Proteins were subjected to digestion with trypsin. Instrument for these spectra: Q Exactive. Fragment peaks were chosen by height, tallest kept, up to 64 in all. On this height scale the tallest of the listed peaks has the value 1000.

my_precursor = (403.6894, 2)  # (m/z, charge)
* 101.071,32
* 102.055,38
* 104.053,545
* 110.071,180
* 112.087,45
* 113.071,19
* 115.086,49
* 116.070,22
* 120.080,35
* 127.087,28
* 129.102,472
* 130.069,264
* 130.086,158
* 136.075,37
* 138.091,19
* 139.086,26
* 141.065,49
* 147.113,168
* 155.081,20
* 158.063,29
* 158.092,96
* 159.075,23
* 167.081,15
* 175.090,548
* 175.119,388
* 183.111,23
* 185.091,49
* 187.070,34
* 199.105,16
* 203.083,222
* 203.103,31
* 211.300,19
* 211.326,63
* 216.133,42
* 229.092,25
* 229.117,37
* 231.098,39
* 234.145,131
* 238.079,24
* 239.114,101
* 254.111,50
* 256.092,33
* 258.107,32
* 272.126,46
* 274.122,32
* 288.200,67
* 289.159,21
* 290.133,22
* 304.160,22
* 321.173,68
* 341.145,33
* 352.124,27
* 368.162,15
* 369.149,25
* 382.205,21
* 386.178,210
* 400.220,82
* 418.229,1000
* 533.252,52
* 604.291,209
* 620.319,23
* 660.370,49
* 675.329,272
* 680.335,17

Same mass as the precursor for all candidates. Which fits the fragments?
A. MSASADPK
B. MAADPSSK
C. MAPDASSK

Answer B: MAADPSSK.

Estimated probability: 99%
Labelled peaks:
418.229  y4
175.090  a2
104.053  Imm-M
129.102  y1-H2O
675.329  y7
203.083  b2
604.291  y6
147.113  y1
130.086  y1-NH3
234.145  y2
400.220  y4-H2O
321.173  y3
533.252  y5
254.111  PSS-H2O internal
185.091  PS internal
272.126  PSS internal
216.133  y2-H2O
187.070  AD internal
274.122  b3
258.107  AAD internal
159.075  AD-CO internal
167.081  PS-H2O internal